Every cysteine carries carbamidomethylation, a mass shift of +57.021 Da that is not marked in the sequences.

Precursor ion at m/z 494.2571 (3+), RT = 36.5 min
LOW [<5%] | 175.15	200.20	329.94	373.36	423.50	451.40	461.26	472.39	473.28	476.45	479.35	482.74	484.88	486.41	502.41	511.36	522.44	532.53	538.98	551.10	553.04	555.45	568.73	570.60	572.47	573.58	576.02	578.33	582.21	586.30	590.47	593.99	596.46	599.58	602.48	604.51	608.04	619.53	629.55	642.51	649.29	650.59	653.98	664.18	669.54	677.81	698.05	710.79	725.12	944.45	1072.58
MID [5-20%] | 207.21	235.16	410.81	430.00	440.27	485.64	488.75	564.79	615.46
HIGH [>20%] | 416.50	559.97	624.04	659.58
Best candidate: YAKMEAEREVVR (confidence 0.99)
PTMs: none
Theoretical neutral mass: 1479.7504 Da
Explained intensity: 67%
Bonds covered: 8 of 11
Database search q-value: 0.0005
Residues the ladder does not order: M4-E5, A6-R8
Ion assignments:
y1 175.15
a2 207.21
b2 235.16
y3 373.36
y10^3 416.50
y7^2 430.00
y11^3 440.27
y4 502.41
y9^2 559.97
b10^2 604.51
y10^2 624.04
b11^2 653.98
y11^2 659.58

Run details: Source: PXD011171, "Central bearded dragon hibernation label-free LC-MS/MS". The sample originates from Pogona vitticeps. The sample was digested using trypsin. Instrument: Orbitrap Fusion Lumos. The fragment scans are low resolution (about ±0.5 m/z).